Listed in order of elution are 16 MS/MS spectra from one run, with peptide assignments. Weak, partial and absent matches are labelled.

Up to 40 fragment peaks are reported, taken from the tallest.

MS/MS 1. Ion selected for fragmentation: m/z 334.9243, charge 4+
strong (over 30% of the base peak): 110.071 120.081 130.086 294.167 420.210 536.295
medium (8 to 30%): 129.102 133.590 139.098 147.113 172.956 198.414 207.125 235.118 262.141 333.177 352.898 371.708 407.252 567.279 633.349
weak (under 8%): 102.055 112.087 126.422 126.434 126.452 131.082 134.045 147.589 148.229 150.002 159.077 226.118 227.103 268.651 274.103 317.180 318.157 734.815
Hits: {"RHLEPHFSADK": 0.99}
Ion assignments: imm. E 102.055, imm. H 110.071, imm. R-17 112.087, imm. F 120.081, y1-18 129.102, y1-17 130.086, int SA-28 131.082, y1 147.113, b2^2+ 147.589, int SA 159.077, int PH-28 207.125, int EP 227.103, int PH 235.118, y2 262.141, b4^2+ 268.651, int SAD 274.103, b2 294.167, b5^2+ 317.180, y3 333.177, b3 407.252, y4 420.210, b4 536.295, y5 567.279, b5 633.349

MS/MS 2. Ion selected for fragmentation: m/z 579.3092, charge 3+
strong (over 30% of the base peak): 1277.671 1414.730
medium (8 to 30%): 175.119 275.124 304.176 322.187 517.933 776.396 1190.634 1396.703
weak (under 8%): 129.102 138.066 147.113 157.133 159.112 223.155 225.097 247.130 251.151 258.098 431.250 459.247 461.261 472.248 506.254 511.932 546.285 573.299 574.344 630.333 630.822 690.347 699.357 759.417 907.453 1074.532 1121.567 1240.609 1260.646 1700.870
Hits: {"ALHHSVSNNGQIFRR": 0.90}
Ion assignments: a2 157.133, y1 175.119, int LH-28 223.155, int HS 225.097, int HH-28 247.130, int LH 251.151, int HH 275.124, b3-18 304.176, b3 322.187, a4 431.250, b4 459.247, y3-17 461.261, y12^3+ 472.248, y13^3+ 517.933, p-18^3+ 573.299, y4-17 574.344, y11-18^2+ 630.333, y11-17^2+ 630.822, y12-17^2+ 699.357, y13^2+ 776.396, y10 1190.634, b12-18 1240.609, y11-17 1260.646, y11 1277.671, y12 1414.730

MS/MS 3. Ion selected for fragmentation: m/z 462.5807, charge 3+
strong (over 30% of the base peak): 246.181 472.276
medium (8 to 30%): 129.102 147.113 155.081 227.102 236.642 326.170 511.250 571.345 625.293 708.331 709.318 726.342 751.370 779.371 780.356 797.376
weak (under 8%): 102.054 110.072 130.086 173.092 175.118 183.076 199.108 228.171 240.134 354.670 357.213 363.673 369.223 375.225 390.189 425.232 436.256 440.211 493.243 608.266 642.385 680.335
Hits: {"EAEKANTAVPEVK": 0.99}
Ion assignments: a1 102.054, y1-18 129.102, y1-17 130.086, y1 147.113, a2 173.092, b2-18 183.076, int PE-28 199.108, int PE 227.102, y2-18 228.171, y4^2+ 236.642, y2 246.181, int VPE 326.170, y3-18 357.213, b7-18^2+ 363.673, y3 375.225, b4-18 440.211, y4 472.276, b5-18 511.250, y5 571.345, b6-18 625.293, y6 642.385, b7-18 726.342, b8-18 797.376

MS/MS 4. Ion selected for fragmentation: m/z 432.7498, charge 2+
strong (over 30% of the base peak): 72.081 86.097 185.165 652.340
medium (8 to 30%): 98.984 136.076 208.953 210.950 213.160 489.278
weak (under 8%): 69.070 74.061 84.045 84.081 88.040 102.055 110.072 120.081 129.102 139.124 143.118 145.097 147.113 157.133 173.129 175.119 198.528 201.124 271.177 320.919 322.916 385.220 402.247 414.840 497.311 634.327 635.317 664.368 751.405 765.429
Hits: {"VIYSNIR": 0.99}
Ion assignments: imm. V 72.081, imm. L/I 86.097, imm. Y 136.076, y1 175.119, a2 185.165, b2 213.160, y2-17 271.177, y3-17 385.220, y3 402.247, y4 489.278, y5-18 634.327, y5-17 635.317, y5 652.340, y6 765.429

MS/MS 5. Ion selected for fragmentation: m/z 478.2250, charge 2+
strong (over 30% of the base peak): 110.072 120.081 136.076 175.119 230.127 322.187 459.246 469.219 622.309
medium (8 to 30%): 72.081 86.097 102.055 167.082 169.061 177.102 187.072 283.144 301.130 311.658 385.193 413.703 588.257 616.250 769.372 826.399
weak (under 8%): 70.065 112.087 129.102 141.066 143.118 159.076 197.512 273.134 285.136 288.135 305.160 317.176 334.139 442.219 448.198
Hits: {"EGFYHFR": 0.99}
Ion assignments: a1 102.055, imm. H 110.072, imm. R-17 112.087, imm. F 120.081, imm. Y 136.076, a2 159.076, b2-18 169.061, y1 175.119, b2 187.072, int YH-28 273.134, int HF 285.136, int YH 301.130, y2-17 305.160, y4^2+ 311.658, y2 322.187, b3 334.139, y5^2+ 385.193, y6^2+ 413.703, y3-17 442.219, int FYH 448.198, y3 459.246, p-18^2+ 469.219, b5-18 616.250, y4 622.309, y5 769.372, y6 826.399

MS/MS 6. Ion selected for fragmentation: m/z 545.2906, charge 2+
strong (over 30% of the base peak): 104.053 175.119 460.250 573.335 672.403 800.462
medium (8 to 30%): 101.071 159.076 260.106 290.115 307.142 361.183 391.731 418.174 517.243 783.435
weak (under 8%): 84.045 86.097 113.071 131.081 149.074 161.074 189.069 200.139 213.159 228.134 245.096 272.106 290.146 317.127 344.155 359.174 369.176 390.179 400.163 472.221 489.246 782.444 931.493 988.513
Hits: {"TGMQVIVADR": 0.99}
Ion assignments: imm. Q-17 84.045, imm. L/I 86.097, imm. Q 101.071, imm. M 104.053, a2 131.081, b2 159.076, int GM-28 161.074, y1 175.119, int GM 189.069, int QV-28 200.139, int VI 213.159, int QV 228.134, int MQ 260.106, b3-18 272.106, b3 290.115, y2 290.146, int GMQ 317.127, y3-17 344.155, int MQV 359.174, y3 361.183, a4 390.179, y7-18^2+ 391.731, b4-18 400.163, b4 418.174, y4 460.250, a5 489.246, b5 517.243, y5 573.335, y6 672.403, y7-18 782.444, y7-17 783.435, y7 800.462, y8 931.493

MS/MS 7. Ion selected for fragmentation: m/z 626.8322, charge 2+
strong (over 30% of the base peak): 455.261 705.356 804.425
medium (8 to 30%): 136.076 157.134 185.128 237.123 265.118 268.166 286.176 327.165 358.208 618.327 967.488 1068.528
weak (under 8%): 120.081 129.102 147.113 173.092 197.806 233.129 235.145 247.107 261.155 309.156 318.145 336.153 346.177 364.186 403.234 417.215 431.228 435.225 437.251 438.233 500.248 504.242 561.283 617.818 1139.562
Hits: {"IATYVSYPPNK": 0.99}
Ion assignments: y1-18 129.102, imm. Y 136.076, y1 147.113, a2 157.134, int AT 173.092, b2 185.128, int TY-28 237.123, int TY-18 247.107, y2 261.155, int TY 265.118, b3-18 268.166, b3 286.176, int PPN 309.156, int ATY-18 318.145, int ATY 336.153, int TYV-18 346.177, y3 358.208, int TYV 364.186, b4-18 431.228, int ATYV 435.225, y4-18 437.251, y4-17 438.233, y4 455.261, y10-18^2+ 561.283, y5 618.327, y6 705.356, y7 804.425, y8 967.488, y9 1068.528, y10 1139.562

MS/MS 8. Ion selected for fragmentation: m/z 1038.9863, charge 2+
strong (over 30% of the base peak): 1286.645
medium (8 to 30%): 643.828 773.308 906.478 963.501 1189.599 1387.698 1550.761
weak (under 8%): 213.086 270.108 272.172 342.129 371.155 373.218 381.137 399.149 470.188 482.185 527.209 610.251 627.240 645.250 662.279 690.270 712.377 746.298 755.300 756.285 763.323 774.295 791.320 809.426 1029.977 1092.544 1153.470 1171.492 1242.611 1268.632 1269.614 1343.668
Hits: {"GPDEQYTPPEGPPPNQTPR": 0.99}
Ion assignments: int PD 213.086, b3 270.108, y2 272.172, int PDE 342.129, a4 371.155, y3 373.218, b4-18 381.137, b4 399.149, int PDEQ 470.188, b5 527.209, y12^2+ 643.828, a6 662.279, b6 690.270, y6 712.377, a7 763.323, b7-18 773.308, b7-17 774.295, b7 791.320, y7 809.426, y8 906.478, y9 963.501, p-18^2+ 1029.977, y10 1092.544, b11-18 1153.470, b11 1171.492, y11 1189.599, y12-18 1268.632, y12-17 1269.614, y12 1286.645, y13 1387.698, y14 1550.761

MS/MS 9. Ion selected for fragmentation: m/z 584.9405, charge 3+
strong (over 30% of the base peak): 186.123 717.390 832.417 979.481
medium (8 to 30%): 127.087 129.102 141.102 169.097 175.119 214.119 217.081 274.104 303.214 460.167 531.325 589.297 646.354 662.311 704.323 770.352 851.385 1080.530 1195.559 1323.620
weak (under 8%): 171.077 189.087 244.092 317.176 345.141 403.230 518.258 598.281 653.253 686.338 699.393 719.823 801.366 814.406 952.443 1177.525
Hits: none found

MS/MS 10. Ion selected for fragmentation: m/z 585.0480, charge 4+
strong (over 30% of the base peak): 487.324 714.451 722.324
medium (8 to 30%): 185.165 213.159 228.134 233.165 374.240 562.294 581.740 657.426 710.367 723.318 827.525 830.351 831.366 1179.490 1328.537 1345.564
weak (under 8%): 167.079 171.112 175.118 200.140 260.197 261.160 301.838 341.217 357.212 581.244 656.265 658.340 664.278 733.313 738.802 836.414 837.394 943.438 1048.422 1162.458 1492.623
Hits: {"QEHNGFSHQNPSFIGAVLNLK": 0.90}
Ion assignments: int IG 171.112, int VL-28 185.165, int LN-28 200.140, int VL 213.159, int LN 228.134, int FI-28 233.165, y2 260.197, int FI 261.160, int LNL 341.217, y3-17 357.212, y3 374.240, y4 487.324, b10-18^2+ 581.244, b10-17^2+ 581.740, y6 657.426, y7 714.451, b9-17 1048.422, b10-17 1162.458, b10 1179.490, b12-18 1345.564, b13-18 1492.623

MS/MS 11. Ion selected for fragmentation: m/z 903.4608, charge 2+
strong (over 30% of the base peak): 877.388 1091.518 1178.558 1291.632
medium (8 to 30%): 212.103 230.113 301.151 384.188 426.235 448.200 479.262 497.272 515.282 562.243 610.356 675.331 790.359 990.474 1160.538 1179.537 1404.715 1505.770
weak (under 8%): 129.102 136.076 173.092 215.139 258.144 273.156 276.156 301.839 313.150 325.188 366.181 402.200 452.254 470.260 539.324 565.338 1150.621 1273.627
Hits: {"ATGATLLSTLSDLNGDEK": 0.99}
Ion assignments: y1-18 129.102, b2 173.092, b3-18 212.103, int TL 215.139, b3 230.113, y2-18 258.144, a4 273.156, y2 276.156, b4 301.151, b5-18 384.188, b5 402.200, y4 448.200, b6-18 497.272, b6 515.282, y5 562.243, b7-18 610.356, y6 675.331, y7 790.359, y8 877.388, y9 990.474, y10 1091.518, y11-18 1160.538, y11 1178.558, y12-18 1273.627, y12 1291.632, y13 1404.715, y14 1505.770

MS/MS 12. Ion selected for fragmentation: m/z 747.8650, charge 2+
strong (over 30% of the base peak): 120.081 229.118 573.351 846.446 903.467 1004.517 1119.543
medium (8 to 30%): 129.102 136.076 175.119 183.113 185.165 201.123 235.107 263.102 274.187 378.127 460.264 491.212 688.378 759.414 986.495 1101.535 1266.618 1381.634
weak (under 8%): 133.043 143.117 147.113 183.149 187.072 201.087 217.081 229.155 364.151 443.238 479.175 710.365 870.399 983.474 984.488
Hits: {"LDFDTGSADLWVR": 0.99}
Ion assignments: imm. F 120.081, y1 175.119, int AD 187.072, a2 201.123, int DT 217.081, b2 229.118, int DF-28 235.107, int DF 263.102, y2 274.187, int FDT 364.151, int DFD 378.127, y3-17 443.238, y3 460.264, int DFDT 479.175, b4 491.212, y4 573.351, y5 688.378, y6 759.414, y7 846.446, y8 903.467, y9 1004.517, y10-18 1101.535, y10 1119.543, y11 1266.618, y12 1381.634

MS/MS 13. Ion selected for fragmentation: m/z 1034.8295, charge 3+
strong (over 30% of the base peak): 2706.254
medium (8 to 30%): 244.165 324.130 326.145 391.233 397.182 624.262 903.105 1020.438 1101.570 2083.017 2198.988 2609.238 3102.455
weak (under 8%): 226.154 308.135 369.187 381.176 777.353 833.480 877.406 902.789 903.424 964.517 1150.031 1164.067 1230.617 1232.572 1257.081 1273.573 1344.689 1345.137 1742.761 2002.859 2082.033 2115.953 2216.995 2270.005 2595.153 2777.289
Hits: {"TSHAPPADGGEPGVVEEELEHMELTVFPK": 0.90}
Ion assignments: y2-18 226.154, y2 244.165, b3-18 308.135, b3 326.145, a4 369.187, int PPAD 381.176, y3 391.233, b4 397.182, b8 777.353, y7 833.480, y8 964.517, b11 1020.438, y9 1101.570, y10 1230.617, b14 1273.573, y25-17^2+ 1345.137, y18 2083.017, b22 2270.005, b25-18 2595.153, y24 2609.238, y25 2706.254, y26 2777.289, p 3102.455

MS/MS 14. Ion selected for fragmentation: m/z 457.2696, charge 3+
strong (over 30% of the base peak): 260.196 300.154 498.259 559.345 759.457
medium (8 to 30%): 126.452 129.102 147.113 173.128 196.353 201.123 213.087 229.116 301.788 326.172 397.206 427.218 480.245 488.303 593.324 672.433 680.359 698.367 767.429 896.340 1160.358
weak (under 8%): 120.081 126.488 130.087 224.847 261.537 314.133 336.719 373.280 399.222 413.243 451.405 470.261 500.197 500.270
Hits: {"TPDLALSLADILK": 0.99}
Ion assignments: y1-18 129.102, y1-17 130.087, y1 147.113, int LS-28 173.128, int LS 201.123, int PD 213.087, int DL 229.116, y2 260.196, int DLA 300.154, b3 314.133, int PDL 326.172, y6^2+ 336.719, y3 373.280, int PDLA 397.206, a4 399.222, b4 427.218, a5 470.261, b5-18 480.245, y4 488.303, b5 498.259, y5 559.345, b6-18 593.324, y6 672.433, b7-18 680.359, b7 698.367, y7 759.457

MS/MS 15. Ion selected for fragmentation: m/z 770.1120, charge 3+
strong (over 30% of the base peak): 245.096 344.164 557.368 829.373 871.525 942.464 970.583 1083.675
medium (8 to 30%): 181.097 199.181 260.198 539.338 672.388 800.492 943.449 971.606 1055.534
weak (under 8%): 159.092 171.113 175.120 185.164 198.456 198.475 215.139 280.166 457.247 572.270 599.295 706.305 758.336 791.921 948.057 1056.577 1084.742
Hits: {"GIPM(ox)VLDADALLLVAKDPSLIK": 0.90}
Ion assignments: b2 171.113, int PM(ox) 245.096, y2 260.198, int PM(ox)V 344.164, int IPM(ox)V 457.247, y5 557.368, y6 672.388, y7 800.492, y8 871.525, y9 970.583, y10 1083.675

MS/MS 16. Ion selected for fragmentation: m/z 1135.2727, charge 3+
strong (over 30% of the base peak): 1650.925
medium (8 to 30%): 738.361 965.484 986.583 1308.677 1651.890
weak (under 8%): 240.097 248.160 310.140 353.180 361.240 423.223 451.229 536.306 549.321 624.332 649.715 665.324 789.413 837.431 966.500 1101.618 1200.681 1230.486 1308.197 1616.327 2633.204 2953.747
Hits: {"EQLFSALPPDIISDVGAPPQQVDPNILSTLTK": 0.90}
Ion assignments: b2-18 240.097, y2 248.160, int PPD 310.140, b3-18 353.180, y3 361.240, int LPPD 423.223, int PPQQ 451.229, int PPDII 536.306, y5 549.321, int PPQQVD 665.324, b7 789.413, b9-17 966.500, y9 986.583, y10 1101.618, y11 1200.681, y25^2+ 1308.197, y15 1650.925

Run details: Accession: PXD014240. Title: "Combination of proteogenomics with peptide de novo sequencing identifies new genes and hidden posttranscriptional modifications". In terms of species, the sample is from Sordaria macrospora. The sample: strain: R19027 (wild type); genotype: wild type; genome: PRJNA391581; material: mycelium; time: 7 days; medium: BMM liquid medium; method: trypsin digestion, pH 8. Proteins were cut into peptides with trypsin.